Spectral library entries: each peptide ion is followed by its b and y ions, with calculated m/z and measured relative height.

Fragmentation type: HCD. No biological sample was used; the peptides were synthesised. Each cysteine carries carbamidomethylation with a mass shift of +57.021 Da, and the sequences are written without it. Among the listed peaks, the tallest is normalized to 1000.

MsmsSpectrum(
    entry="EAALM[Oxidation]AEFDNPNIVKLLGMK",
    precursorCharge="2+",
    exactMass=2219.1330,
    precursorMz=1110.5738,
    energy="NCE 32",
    peakList=[(147.113, 101, "y1+"), (201.087, 255, "b2+"), (272.124, 1000, "b3+"), (335.175, 291, "y3+"), (385.208, 250, "b4+"), (788.506, 211, "y7+"), (918.473, 203, "y16++"), (943.490, 298, "b17++"), (975.015, 466, "y17++"), (1112.686, 455, "y10+"), (1226.729, 291, "y11+"), (1488.824, 260, "y13+"), (1617.867, 262, "y14+")]
)

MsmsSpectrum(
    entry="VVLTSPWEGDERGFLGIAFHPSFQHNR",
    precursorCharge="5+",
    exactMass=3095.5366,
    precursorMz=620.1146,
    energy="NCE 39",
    peakList=[(175.119, 126, "y1+"), (199.144, 476, "b2+"), (213.614, 5, "y3++"), (289.162, 57, "y2+"), (312.228, 53, "b3+"), (351.178, 9, "y5++"), (394.694, 51, "y6++"), (413.276, 18, "b4+"), (426.221, 95, "y3+"), (443.220, 296, "y7++"), (511.749, 99, "y8++"), (554.279, 70, "y4+"), (620.802, 38, "y10++"), (671.678, 47, "y17+++"), (701.348, 108, "y5+"), (705.855, 31, "y12++"), (729.028, 29, "y19+++"), (762.397, 11, "y13++"), (772.042, 44, "y20+++"), (788.380, 160, "y6+"), (834.068, 43, "y21+++"), (864.442, 11, "y15++"), (866.419, 25, "y22+++"), (885.433, 1000, "y7+"), (969.504, 9, "b9+"), (1007.014, 20, "y17++"), (1022.492, 90, "y8+"), (1084.531, 8, "b10+"), (1093.038, 12, "y19++"), (1157.559, 17, "y20++"), (1169.560, 30, "y9+"), (1240.597, 21, "y10+"), (1250.599, 11, "y21++")]
)

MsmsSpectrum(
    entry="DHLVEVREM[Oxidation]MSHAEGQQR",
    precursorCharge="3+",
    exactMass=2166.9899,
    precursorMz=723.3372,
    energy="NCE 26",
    peakList=[(175.119, 149, "y1+"), (253.093, 833, "b2+"), (366.177, 500, "b3+"), (413.202, 84, "y7++"), (465.246, 93, "b4+"), (488.258, 115, "y4+"), (595.756, 47, "y10++"), (617.300, 128, "y5+"), (672.308, 72, "b11++"), (688.337, 206, "y6+"), (738.328, 112, "y12++"), (740.837, 120, "b12++"), (776.356, 69, "b13++"), (787.862, 167, "y13++"), (825.396, 65, "y7+"), (840.877, 74, "b14++"), (852.383, 377, "y14++"), (869.388, 59, "b15++"), (901.917, 916, "y15++"), (958.459, 1000, "y16++")]
)

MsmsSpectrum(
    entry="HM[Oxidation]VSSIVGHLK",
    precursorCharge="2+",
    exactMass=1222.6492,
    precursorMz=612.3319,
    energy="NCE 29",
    peakList=[(147.113, 152, "y1+"), (260.197, 303, "y2+"), (285.102, 821, "b2+"), (384.170, 115, "b3+"), (397.256, 99, "y3+"), (454.277, 236, "y4+"), (471.202, 45, "b4+"), (482.737, 912, "b9++"), (539.279, 430, "b10++"), (543.802, 278, "y10++"), (553.346, 149, "y5+"), (558.234, 41, "b5+"), (666.430, 50, "y6+"), (671.318, 57, "b6+"), (753.462, 139, "y7+"), (770.387, 156, "b7+"), (827.408, 343, "b8+"), (840.494, 536, "y8+"), (939.562, 1000, "y9+"), (964.467, 102, "b9+"), (1086.598, 408, "y10+")]
)

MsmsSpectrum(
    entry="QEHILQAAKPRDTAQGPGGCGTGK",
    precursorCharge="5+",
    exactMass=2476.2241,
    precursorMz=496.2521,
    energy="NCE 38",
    peakList=[(147.113, 456, "y1+"), (204.134, 426, "y2+"), (305.182, 251, "y3+"), (362.203, 407, "y4+"), (367.169, 451, "y8++"), (375.201, 94, "b6++"), (508.251, 228, "b4+"), (522.234, 215, "y5+"), (579.255, 218, "y6+"), (636.277, 1000, "y7+"), (657.334, 153, "y20+++"), (733.330, 151, "y8+"), (780.418, 148, "b14++"), (790.351, 157, "y9+"), (820.431, 118, "b7+")]
)

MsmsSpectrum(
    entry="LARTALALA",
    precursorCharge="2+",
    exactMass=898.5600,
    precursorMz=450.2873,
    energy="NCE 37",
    peakList=[(185.128, 58, "b2+"), (203.139, 143, "y2+"), (257.161, 7, "b5++"), (313.703, 6, "b6++"), (341.230, 39, "b3+"), (442.277, 19, "b4+"), (513.314, 158, "b5+"), (626.398, 426, "b6+"), (697.436, 1000, "b7+"), (715.446, 9, "y7+"), (786.483, 9, "y8+"), (810.520, 48, "b8+")]
)

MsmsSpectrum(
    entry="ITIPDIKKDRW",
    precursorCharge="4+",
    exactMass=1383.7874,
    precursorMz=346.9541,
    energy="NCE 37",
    peakList=[(205.097, 32, "y1+"), (215.139, 147, "b2+"), (302.664, 14, "y4++"), (353.198, 20, "y8+++"), (361.198, 440, "y2+"), (366.711, 244, "y5++"), (423.253, 185, "y6++"), (476.225, 346, "y3+"), (480.767, 157, "y7++"), (529.293, 239, "y8++"), (604.320, 1000, "y4+"), (732.415, 710, "y5+"), (845.499, 359, "y6+"), (960.526, 334, "y7+")]
)

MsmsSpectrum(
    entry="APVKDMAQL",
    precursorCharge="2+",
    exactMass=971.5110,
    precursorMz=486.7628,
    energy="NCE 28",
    peakList=[(132.102, 536, "y1+"), (169.097, 280, "b2+"), (260.160, 147, "y2+"), (268.166, 91, "b3+"), (321.668, 69, "b6++"), (331.198, 39, "y3+"), (353.184, 25, "y6++"), (357.186, 148, "b7++"), (396.261, 53, "b4+"), (421.215, 315, "b8++"), (451.244, 517, "y8++"), (462.238, 16, "y4+"), (511.287, 74, "b5+"), (642.328, 364, "b6+"), (705.360, 208, "y6+"), (713.365, 1000, "b7+"), (804.428, 290, "y7+"), (841.424, 656, "b8+"), (901.481, 83, "y8+")]
)

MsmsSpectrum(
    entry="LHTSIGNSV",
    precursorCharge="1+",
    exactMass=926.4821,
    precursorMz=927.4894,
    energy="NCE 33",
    peakList=[(205.118, 35, "y2+"), (251.150, 1000, "b2+"), (319.161, 26, "y3+"), (352.198, 455, "b3+"), (376.183, 31, "y4+"), (439.230, 251, "b4+"), (489.267, 60, "y5+"), (552.314, 96, "b5+"), (576.299, 40, "y6+"), (609.336, 65, "b6+"), (677.346, 30, "y7+"), (723.378, 76, "b7+"), (810.410, 53, "b8+"), (814.405, 98, "y8+")]
)

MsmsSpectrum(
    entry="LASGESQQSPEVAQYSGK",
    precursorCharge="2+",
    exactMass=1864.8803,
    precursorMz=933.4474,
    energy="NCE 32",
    peakList=[(185.128, 92, "b2+"), (291.166, 343, "y3+"), (454.230, 354, "y4+"), (458.225, 121, "b5+"), (582.288, 200, "y5+"), (653.325, 458, "y6+"), (752.394, 164, "y7+"), (978.489, 1000, "y9+"), (1065.521, 599, "y10+"), (1193.580, 186, "y11+"), (1321.638, 85, "y12+"), (1408.670, 222, "y13+")]
)